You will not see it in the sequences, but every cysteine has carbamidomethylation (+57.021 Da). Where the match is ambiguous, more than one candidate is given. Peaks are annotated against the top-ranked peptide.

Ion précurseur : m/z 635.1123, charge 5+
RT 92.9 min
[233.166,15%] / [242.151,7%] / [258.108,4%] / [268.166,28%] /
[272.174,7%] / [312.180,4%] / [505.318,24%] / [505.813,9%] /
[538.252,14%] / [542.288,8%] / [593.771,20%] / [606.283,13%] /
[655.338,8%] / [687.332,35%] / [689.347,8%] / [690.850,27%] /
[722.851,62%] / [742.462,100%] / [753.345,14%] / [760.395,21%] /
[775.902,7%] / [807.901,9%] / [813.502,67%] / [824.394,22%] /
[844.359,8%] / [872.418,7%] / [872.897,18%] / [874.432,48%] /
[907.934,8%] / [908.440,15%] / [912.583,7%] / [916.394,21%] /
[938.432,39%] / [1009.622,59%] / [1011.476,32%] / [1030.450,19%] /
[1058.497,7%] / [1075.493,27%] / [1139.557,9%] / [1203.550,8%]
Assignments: 722.85 y12 2+ | 874.43 y7-CH4SO | 938.43 y7 | 687.33 y11 2+ | 268.17 b3-H2O | 690.85 y12-CH4SO 2+ | 1075.49 y8 | 824.39 y6 | 760.40 y6-CH4SO | 593.77 y9-NH3 2+ | 908.44 y16 2+ 13C | 538.25 y8 2+ | 753.35 y5 | 606.28 y4 | 1139.56 y9-CH4SO | 807.90 b15 2+ | 907.93 y16 2+ | 542.29 y4-CH4SO | 1203.55 y9 | 872.42 y15 2+ | 1058.50 b10 | 242.15 internal LAG | 258.11 internal AEG | 312.18 y2
Top hit: TLAGVEDEDKWLAEGIAGIQHNAFFM[+15.9949]HR
How sure: 90%
Next best: none
Molecular formula: C141H211N39O43S
Theoretical neutral mass: 3170.5244 Da
Mass error: +0.2 ppm
Bonds covered: 13 of 27
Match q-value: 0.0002
Precursor neutral mass: 3170.525 Da
Order not shown by the fragments: T1-K10, W11-L12, E14-G15, G18-I19, F25-M26, H27-R28

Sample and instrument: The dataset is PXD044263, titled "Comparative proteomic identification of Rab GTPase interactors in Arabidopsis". The sample comes from Arabidopsis thaliana. Experimental condition: strain: Col-0; material: roots; treatment: naphthyl acetic acid; dose: 5 µM; time: 3 days after treatment (17 days growth); medium: 0.3x Murashige and Skoog, 1% sucrose, liquid; extract: anti-GFP co-immunoprecipitation of crosslinked microsomes. Proteins were cut into peptides with trypsin. What were the spectra measured on? Q Exactive.